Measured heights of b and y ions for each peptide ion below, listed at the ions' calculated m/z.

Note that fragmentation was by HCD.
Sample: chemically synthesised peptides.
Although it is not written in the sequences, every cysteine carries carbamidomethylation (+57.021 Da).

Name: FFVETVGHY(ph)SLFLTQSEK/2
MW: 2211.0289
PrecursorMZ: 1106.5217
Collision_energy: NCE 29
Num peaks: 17
295.144 66 b2
363.187 84 y3
394.213 18 b3
491.246 28 y4
592.294 80 y5
705.378 32 y6
745.340 21 y12^2+
845.398 60 y14^2+
852.446 59 y7
917.452 18 b8
959.453 53 y16^2+
1052.562 31 y9
1295.592 59 y10
1360.597 24 b11
1489.672 100 y12
1507.666 20 b12
1620.750 28 b13

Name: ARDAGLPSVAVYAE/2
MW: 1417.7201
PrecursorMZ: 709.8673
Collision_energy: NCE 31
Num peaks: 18
148.060 21 y1
219.098 42 y2
341.188 6 b7^2+
382.161 23 y3
384.704 7 b8^2+
434.238 38 b9^2+
469.756 86 b10^2+
471.231 3 b5
481.229 3 y4
519.291 13 b11^2+
584.315 46 b6
768.400 20 b8
835.420 7 y8
867.468 27 b9
938.505 94 b10
1037.574 100 b11
1200.637 25 b12
1271.674 3 b13

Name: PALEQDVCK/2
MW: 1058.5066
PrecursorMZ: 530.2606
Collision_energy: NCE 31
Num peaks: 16
147.113 10 y1
169.097 71 b2
282.181 19 b3
307.143 38 y2
406.212 18 y3
411.224 13 b4
446.216 3 y7^2+
521.239 14 y4
539.282 5 b5
649.297 26 y5
654.309 20 b6
753.378 8 b7
778.340 48 y6
891.424 100 y7
913.408 3 b8
962.461 75 y8

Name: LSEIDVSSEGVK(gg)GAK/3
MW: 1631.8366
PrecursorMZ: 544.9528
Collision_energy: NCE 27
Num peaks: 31
147.113 17 y1
201.123 46 b2
218.150 5 y2
259.158 2 y4^2+
275.171 41 y3
308.692 4 y5^2+
330.166 22 b3
337.203 6 y6^2+
401.725 4 y7^2+
443.250 6 b4
445.241 10 y8^2+
488.757 30 y9^2+
517.309 43 y4
538.291 19 y10^2+
558.277 20 b5
595.804 36 y11^2+
616.378 14 y5
652.346 47 y12^2+
657.345 12 b6
673.399 88 y6
708.354 18 b13^2+
716.868 41 y13^2+
744.377 4 b7
760.384 85 y14^2+
802.442 34 y7
889.474 55 y8
976.506 100 y9
1017.474 3 b10
1075.574 19 y10
1190.601 29 y11
1303.685 4 y12

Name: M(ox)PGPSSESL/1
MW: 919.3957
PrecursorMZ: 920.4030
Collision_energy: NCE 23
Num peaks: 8
245.095 4 b2
486.202 10 b5
573.234 10 b6
619.293 32 y6
676.315 100 y7
702.276 26 b7
773.368 13 y8
789.308 17 b8

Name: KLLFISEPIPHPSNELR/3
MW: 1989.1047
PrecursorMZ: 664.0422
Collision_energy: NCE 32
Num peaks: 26
175.119 13 y1
242.186 5 b2
288.203 15 y2
355.270 7 b3
358.190 3 y6^2+
426.720 3 y7^2+
464.779 2 b8^2+
475.246 37 y8^2+
502.339 7 b4
531.289 2 y4
580.315 16 y10^2+
615.423 7 b5
618.321 6 y5
688.352 19 y12^2+
702.455 2 b6
715.373 100 y6
744.894 16 y13^2+
818.428 19 y14^2+
831.497 23 b7
852.432 10 y7
874.970 20 y15^2+
931.512 5 y16^2+
949.485 60 y8
1041.634 19 b9
1159.622 22 y10
1375.696 3 y12

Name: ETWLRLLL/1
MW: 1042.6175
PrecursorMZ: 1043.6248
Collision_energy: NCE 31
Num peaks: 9
417.177 47 b3
514.371 11 y4
530.261 18 b4
627.455 13 y5
686.362 100 b5
799.446 27 b6
813.535 17 y6
912.530 59 b7
914.582 91 y7

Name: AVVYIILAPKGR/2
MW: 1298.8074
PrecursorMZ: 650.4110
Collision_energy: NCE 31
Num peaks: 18
171.113 44 b2
175.119 3 y1
270.181 66 b3
321.208 3 y6^2+
377.750 7 y7^2+
433.245 35 b4
434.292 9 y8^2+
457.288 39 y4
515.824 26 y9^2+
528.325 59 y5
546.329 24 b5
565.358 23 y10^2+
641.409 72 y6
659.413 11 b6
754.493 100 y7
867.577 58 y8
1030.641 51 y9
1129.709 15 y10

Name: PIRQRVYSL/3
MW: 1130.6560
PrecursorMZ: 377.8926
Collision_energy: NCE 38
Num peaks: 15
132.102 25 y1
211.144 5 b2
219.134 8 y2
248.156 1 b4^2+
326.206 100 b5^2+
375.740 18 b6^2+
457.272 12 b7^2+
461.267 13 y7^2+
495.304 7 b4
500.788 3 b8^2+
517.809 5 y8^2+
651.405 1 b5
750.473 2 b6
765.425 1 y6
913.537 1 b7

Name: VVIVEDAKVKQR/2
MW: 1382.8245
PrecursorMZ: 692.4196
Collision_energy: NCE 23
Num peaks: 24
175.119 9 y1
199.144 26 b2
303.178 11 y2
312.228 35 b3
411.297 10 b4
431.272 12 y3
487.275 7 y8^2+
530.341 14 y4
536.809 37 y9^2+
540.339 4 b5
593.351 100 y10^2+
642.885 16 y11^2+
655.366 12 b6
658.436 9 y5
726.403 5 b7
729.473 23 y6
844.500 21 y7
854.498 4 b8
953.567 7 b9
973.543 30 y8
1072.611 24 y9
1081.662 5 b10
1185.695 18 y10
1209.720 5 b11